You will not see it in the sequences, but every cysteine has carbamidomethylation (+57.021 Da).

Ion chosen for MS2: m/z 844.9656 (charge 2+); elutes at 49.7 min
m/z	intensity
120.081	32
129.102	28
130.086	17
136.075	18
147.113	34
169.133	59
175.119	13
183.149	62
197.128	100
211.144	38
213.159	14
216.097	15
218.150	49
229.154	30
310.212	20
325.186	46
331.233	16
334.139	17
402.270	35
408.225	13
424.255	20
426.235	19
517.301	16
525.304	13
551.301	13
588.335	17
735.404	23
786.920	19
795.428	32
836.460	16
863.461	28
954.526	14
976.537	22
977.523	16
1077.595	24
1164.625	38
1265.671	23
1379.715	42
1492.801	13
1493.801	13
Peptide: VPINTSTIQFADALAK
Match probability: 99%
Modified residues: none
Chemical formula: C76H125N19O24
Calculated mass: 1687.9145 Da
Precursor mass error: +1.3 ppm
Bonds covered: 15 of 15
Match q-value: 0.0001
Stretches of unproven order: none
Identified fragments:
120.081	32	immonium F
129.102	28	y1-H2O
130.086	17	y1-NH3
136.075	18	?
147.113	34	y1
169.133	59	a2
175.119	13	?
183.149	62	internal-PI-CO
197.128	100	b2
211.144	38	internal-PI
213.159	14	?
216.097	15	internal-NT
218.150	49	y2
229.154	30	?
310.212	20	b3
325.186	46	internal-PIN
331.233	16	y3
334.139	17	internal-FAD
402.270	35	y4
408.225	13	?
424.255	20	b4
426.235	19	internal-PINT
517.301	16	y5
525.304	13	b5
551.301	13	?
588.335	17	y6
735.404	23	y7
786.920	19	y15-NH3 2+
795.428	32	y15 2+
836.460	16	?
863.461	28	y8
954.526	14	b9
976.537	22	y9
977.523	16	?
1077.595	24	y10
1164.625	38	y11
1265.671	23	y12
1379.715	42	y13
1492.801	13	y14
1493.801	13	y14 13C

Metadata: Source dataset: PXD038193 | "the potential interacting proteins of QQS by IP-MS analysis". Taxon: Arabidopsis thaliana. Protease for the digest: trypsin. Acquisition: HCD on LTQ.